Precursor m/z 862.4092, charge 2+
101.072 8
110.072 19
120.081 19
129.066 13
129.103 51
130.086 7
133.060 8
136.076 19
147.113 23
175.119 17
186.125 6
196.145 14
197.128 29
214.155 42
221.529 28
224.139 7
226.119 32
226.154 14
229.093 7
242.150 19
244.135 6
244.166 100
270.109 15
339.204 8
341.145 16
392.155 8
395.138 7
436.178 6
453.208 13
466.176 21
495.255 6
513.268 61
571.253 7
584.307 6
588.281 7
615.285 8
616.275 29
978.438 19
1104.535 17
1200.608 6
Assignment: QINNYISC(+57.02)FAPGDPK
How sure: highly likely
Monoisotopic mass: 1722.8036 Da
Share of listed intensity explained: 74%
Backbone bonds with an ion: 6 of 14
Protein: Dedicator of cytokinesis protein 9 (DOCK9, Q9BZ29)
Protein positions: 1045-1059
Residues the ladder does not order: Q1-I2, N3-I6, S7-F9, P11-D13
Annotation:
ion	m/z
a1	101.072
imm. F	120.081
y1-H2O	129.103
y1-NH3	130.086
imm. Y	136.076
y1	147.113
a2	214.155
b2-H2O	224.139
int. APG	226.119
y2-H2O	226.154
int. NN	229.093
b2	242.150
y2	244.166
int. PGD	270.109
int. APGD	341.145
int. NNY	392.155
int. SC(+57.02)F	395.138
b4-NH3	453.208
int. SC(+57.02)FA	466.176
y5-H2O	495.255
y5	513.268
y6	584.307
b5-H2O	615.285
b5-NH3	616.275
y9	978.438

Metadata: Organism(s): Homo sapiens. Proteolytic enzyme: trypsin. The spectra were recorded with HCD fragmentation.